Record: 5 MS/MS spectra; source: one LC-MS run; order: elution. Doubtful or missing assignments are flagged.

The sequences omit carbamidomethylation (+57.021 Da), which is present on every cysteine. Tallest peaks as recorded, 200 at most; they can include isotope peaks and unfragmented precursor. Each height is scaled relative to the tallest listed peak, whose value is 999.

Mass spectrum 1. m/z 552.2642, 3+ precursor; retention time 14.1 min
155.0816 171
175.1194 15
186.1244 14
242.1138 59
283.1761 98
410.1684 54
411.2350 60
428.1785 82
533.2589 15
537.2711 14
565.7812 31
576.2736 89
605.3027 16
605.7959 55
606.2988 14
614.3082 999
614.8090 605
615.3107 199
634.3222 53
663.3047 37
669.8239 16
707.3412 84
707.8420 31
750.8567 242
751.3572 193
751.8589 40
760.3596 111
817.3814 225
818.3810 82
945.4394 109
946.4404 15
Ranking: {"GPSGEPGKQGPSGASGER": 0.99}
Backbone bonds with an ion: 12 of 17
Measured neutral mass: 1653.771 Da
Matched peaks: 614.3082 = y13 2+ | 614.8090 = y13 2+ M+1 | 750.8567 = y16 2+ | 817.3814 = y9 | 615.3107 = y13 2+ M+2 | 751.3572 = y16 2+ M+1 | 155.0816 = b2 | 760.3596 = y8 | 945.4394 = y10 | 283.1761 = internal-PGK | 576.2736 = y6 | 707.3412 = y15 2+ | 818.3810 = y9 M+1 | 428.1785 = b5 | 411.2350 = internal-PGKQ | 242.1138 = b3 | 605.7959 = y13-NH3 2+ | 410.1684 = b5-H2O | 751.8589 = y16 2+ M+2 | 663.3047 = y7 | 707.8420 = y15 2+ M+1 | 565.7812 = y12 2+ | 605.3027 = y13-H2O 2+ | 669.8239 = y14-H2O 2+ | 946.4404 = y10 M+1 | 533.2589 = y17 3+ | 175.1194 = y1 | 606.2988 = y13-NH3 2+ M+1 | 537.2711 = y11 2+ | 186.1244 = internal-GK

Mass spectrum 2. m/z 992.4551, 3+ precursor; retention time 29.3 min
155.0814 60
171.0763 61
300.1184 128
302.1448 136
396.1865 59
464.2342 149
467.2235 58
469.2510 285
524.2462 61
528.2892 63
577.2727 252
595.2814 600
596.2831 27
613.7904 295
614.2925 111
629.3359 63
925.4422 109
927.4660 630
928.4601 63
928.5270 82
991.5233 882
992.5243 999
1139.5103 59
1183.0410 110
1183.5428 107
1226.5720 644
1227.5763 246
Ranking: {"GPP(ox)GAAGAP(ox)GP(ox)QGFQGPAGEP(ox)GEP(ox)GQTGPAGAR": 0.15, "GPP(ox)GAAGAP(ox)GPQGFQGP(ox)AGEP(ox)GEP(ox)GQTGPAGAR": 0.15}
Localization is not certain.
Measured neutral mass: 2974.343 Da
Matched peaks, taking the likeliest candidate: 1226.5720 = y13 | 927.4660 = y10 | 595.2814 = b8 | 613.7904 = y13 2+ | 577.2727 = b8-H2O | 1227.5763 = y13 M+1 | 464.2342 = y10 2+ | 300.1184 = internal-GEP(ox) | 614.2925 = y13 2+ M+1 | 528.2892 = y6 | 629.3359 = y7 | 524.2462 = b7 | 171.0763 = internal-P(ox)G | 155.0814 = b2 | 396.1865 = b5 | 467.2235 = b6 | 596.2831 = b8 M+1

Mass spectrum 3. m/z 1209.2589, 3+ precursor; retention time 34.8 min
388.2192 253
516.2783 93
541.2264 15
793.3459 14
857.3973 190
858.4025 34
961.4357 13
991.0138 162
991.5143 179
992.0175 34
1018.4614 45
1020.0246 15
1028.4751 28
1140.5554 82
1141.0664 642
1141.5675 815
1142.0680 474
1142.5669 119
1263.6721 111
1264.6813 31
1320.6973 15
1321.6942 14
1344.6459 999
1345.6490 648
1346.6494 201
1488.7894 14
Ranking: {"NYTPYDGDASFLAGATDKTLSLWETLEN(deam)KYLK": 0.25, "N(deam)YTPYDGDASFLAGATDKTLSLWETLENKYLK": 0.20}
Measured neutral mass: 3624.755 Da
Matched peaks, taking the likeliest candidate: none

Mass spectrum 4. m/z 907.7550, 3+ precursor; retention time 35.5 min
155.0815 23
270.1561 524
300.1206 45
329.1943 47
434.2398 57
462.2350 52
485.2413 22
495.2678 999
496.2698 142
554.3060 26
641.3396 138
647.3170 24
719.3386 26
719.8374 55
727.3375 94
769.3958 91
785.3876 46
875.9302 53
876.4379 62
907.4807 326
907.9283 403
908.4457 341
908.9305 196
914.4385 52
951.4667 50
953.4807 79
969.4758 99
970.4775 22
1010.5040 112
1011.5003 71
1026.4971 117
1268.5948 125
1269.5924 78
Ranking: {"GFSGLQGPP(ox)GPP(ox)GSP(ox)GEQGP(ox)SGASGPAGPR": 0.35}
Measured neutral mass: 2720.243 Da
Matched peaks: 641.3396 = y7 | 1268.5948 = b14 | 1026.4971 = y12 | 969.4758 = y11 | 727.3375 = y16 2+ | 769.3958 = y9 | 1269.5924 = b14 M+1 | 434.2398 = a5 | 462.2350 = b5 | 914.4385 = b10 | 951.4667 = y11-H2O | 329.1943 = y3 | 300.1206 = internal-P(ox)GE | 554.3060 = y6 | 647.3170 = b7 | 970.4775 = y11 M+1 | 485.2413 = y11 2+

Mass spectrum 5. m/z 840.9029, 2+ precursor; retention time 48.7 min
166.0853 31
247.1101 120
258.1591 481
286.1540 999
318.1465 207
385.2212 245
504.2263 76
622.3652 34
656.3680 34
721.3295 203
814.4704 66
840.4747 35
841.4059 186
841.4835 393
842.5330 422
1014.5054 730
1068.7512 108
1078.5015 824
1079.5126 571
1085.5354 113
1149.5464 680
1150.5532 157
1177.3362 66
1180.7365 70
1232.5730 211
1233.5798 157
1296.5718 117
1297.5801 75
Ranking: {"VWVM(ox)APM(ox)ISTADEAK": 0.25, "VWVM(ox)AP(ox)MISTADEAK": 0.10}
Localization is not certain.
Measured neutral mass: 1679.791 Da
Matched peaks, taking the likeliest candidate: 286.1540 = b2 | 1078.5015 = y10 | 1014.5054 = y10-CH4SO | 1149.5464 = y11 | 1079.5126 = y10 M+1 | 258.1591 = a2 | 385.2212 = b3 | 1232.5730 = y12-CH4SO | 318.1465 = internal-VM(ox)A | 721.3295 = y7 | 1150.5532 = y11 M+1 | 1233.5798 = y12-CH4SO M+1 | 247.1101 = internal-VM(ox) | 1296.5718 = y12 | 1085.5354 = y11-CH4SO | 504.2263 = internal-WVM(ox)A | 1297.5801 = y12 M+1

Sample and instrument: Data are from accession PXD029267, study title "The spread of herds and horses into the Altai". Ancient human dental calculus from Bronze and Iron Age burials was analysed by shotgun proteomics to detect dietary (dairy) proteins and their animal sources over time. Samples span the Early Bronze Age to the Late Iron Age, and some individuals were extracted twice with different protocols. Recorded for this sample: organism: Homo sapiens; material: dental calculus (ancient). The enzyme used for digestion was trypsin. What were the spectra measured on? Q Exactive HF.